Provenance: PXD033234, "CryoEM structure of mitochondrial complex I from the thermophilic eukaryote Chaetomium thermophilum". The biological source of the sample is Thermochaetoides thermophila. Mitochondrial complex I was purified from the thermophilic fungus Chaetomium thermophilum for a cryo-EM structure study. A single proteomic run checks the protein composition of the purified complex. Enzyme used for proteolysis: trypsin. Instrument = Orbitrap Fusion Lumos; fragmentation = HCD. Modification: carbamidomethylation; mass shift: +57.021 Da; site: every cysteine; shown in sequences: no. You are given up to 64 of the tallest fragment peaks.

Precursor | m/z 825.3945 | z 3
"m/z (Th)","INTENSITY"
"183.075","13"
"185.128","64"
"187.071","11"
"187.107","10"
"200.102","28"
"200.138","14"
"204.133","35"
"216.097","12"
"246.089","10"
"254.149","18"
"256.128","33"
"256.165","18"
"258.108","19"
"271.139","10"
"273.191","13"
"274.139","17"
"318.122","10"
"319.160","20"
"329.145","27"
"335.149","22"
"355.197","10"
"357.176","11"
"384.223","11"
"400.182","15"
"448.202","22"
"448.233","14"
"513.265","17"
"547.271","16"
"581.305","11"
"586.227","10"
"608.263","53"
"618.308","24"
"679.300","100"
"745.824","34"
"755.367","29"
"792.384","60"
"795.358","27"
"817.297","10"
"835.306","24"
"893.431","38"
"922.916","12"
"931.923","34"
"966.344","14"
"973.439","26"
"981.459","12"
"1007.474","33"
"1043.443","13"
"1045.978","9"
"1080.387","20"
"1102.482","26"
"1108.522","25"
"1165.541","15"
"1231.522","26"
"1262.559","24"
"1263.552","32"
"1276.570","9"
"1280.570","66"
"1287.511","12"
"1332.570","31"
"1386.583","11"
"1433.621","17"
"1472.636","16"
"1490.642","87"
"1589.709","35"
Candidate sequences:
#1 LAAQEVSSVVGTTEESMHAVEDGK, probability 99%
Elemental formula: C102H168N28O41S
Mass error: -1.0 ppm
Matched intensity: 51%
From protein: Oxidoreductase-like domain-containing protein (CTHT_0044890, G0S982)
Protein's organism: Chaetomium thermophilum
Measured neutral mass: 2473.162 Da
Ion assignments: 1490.64 -> y14 | 185.13 -> b2 | 1589.71 -> y15 | 204.13 -> y2 | 745.82 -> y14²⁺ | 931.92 -> y18²⁺ | 1332.57 -> y12 | 755.37 -> y7 | 200.10 -> int(AQ) | 329.15 -> int(AQE) | 795.36 -> y15²⁺ | 1231.52 -> y11 | 1102.48 -> y10 | 973.44 -> y9 | 618.31 -> y6 | 448.20 -> y4 | 319.16 -> y3 | 258.11 -> int(QE) | 256.17 -> b3 | 513.27 -> b5 | 1433.62 -> y13 | 274.14 -> y5²⁺ | 547.27 -> y5 | 1472.64 -> y14-H2O | 400.18 -> int(AAQE) | 981.46 -> y19²⁺ | 922.92 -> y18-H2O²⁺ | 384.22 -> b4 | 357.18 -> int(QEV) | 271.14 -> int(AAQ) | 187.11 -> y2-NH3 | 1045.98 -> y20²⁺